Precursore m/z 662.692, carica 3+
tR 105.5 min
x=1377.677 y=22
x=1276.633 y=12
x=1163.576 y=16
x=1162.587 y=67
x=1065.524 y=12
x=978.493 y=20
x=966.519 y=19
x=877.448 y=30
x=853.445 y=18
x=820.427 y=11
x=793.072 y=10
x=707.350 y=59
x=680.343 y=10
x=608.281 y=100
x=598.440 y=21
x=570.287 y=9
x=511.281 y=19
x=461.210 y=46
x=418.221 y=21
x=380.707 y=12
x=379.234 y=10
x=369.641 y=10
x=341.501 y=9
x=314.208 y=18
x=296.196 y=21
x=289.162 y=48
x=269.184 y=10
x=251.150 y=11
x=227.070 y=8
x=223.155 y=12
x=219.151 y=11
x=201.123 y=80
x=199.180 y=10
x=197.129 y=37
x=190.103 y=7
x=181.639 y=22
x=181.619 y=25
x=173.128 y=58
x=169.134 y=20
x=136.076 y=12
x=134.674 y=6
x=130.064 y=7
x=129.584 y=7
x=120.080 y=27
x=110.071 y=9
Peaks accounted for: [(289.162, "y2+"), (461.210, "y4+"), (608.281, "y5+"), (707.350, "y6+"), (820.427, "y7+"), (877.448, "y8+"), (978.493, "y9+"), (1065.524, "y10+"), (1162.587, "y11+"), (1276.633, "y12+"), (1377.677, "y13+"), (201.123, "b2+"), (314.208, "b3+"), (680.343, "y13-H2O++"), (296.196, "b3-H2O+"), (173.128, "a2+"), (169.134, "internal-PV-CO"), (197.129, "internal-PV"), (120.080, "imm. F")]
Candidate: SLIPVVTNPSTGLVFGN[Deamidated]NR
Est. probability: 0.95
Alternatives: nothing close
PTMs: deamidation on N17; Chemical formula: C88H144N24O28; Monoisotopic mass: 1985.0582 Da; Bond coverage: 13 of 18; Measured neutral mass: 1985.054 Da; Order not shown by the fragments: S1-L2, P4-V6, G16-N17, N18-R19

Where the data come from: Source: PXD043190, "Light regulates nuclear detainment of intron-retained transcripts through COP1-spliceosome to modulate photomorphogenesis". The sample was taken from Arabidopsis thaliana. The study asks how light and the E3 ligase COP1 control intron retention and nuclear detainment of intron-retained transcripts through the spliceosome during Arabidopsis seedling photomorphogenesis. For this proteomics part, tagged dominant cop1-6 suppressor proteins (DCS1–DCS6) were immunoprecipitated from overexpression lines, and co-purified proteins were identified to define the DCS interactomes and their links to the spliceosome. Enzyme used for proteolysis: trypsin. These are HCD spectra acquired on Orbitrap Fusion.